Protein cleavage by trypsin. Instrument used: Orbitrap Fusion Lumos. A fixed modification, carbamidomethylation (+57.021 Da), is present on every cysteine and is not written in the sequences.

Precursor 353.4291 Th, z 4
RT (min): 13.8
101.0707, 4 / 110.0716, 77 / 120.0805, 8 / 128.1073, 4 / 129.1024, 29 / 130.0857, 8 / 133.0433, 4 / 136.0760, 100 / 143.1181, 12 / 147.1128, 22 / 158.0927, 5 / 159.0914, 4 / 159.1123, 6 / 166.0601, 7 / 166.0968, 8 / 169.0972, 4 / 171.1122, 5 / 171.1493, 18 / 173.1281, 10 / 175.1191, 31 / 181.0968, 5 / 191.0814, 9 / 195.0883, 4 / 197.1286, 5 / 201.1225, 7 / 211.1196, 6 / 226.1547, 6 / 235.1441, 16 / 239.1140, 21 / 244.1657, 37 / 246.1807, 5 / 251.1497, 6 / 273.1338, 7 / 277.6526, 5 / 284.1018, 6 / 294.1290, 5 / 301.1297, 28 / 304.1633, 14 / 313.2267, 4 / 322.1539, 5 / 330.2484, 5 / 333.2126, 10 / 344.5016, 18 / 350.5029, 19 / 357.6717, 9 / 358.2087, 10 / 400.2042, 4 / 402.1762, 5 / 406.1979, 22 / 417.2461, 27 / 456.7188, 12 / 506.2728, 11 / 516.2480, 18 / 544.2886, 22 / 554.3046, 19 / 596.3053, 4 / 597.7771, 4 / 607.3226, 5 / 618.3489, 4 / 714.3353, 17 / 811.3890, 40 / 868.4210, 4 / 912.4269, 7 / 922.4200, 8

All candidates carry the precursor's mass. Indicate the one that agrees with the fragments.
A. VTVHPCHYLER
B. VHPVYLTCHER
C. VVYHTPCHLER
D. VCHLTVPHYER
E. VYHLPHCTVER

It is C, VVYHTPCHLER. Matched b and y ions by option: 4 for A, 3 for B, 11 for C, 2 for D and 3 for E.

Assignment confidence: 99%
Fragment matches: 110.07 [imm. H]; 133.04 [imm. C(cam)]; 136.08 [imm. Y]; 158.09 [y1-17]; 171.15 [a2]; 175.12 [y1]; 211.12 [internal-HT-28]; 239.11 [internal-HT]; 251.15 [internal-HL]; 273.13 [internal-YH-28]; 277.65 [y4^2]; 301.13 [internal-YH]; 304.16 [y2]; 350.50 [y8^3]; 357.67 [y5^2]; 402.18 [internal-YHT]; 406.20 [y6^2]; 417.25 [y3]; 456.72 [y7^2]; 516.25 [y8-18^2]; 554.30 [y4]; 597.78 [y9-18^2]; 714.34 [y5]; 811.39 [y6]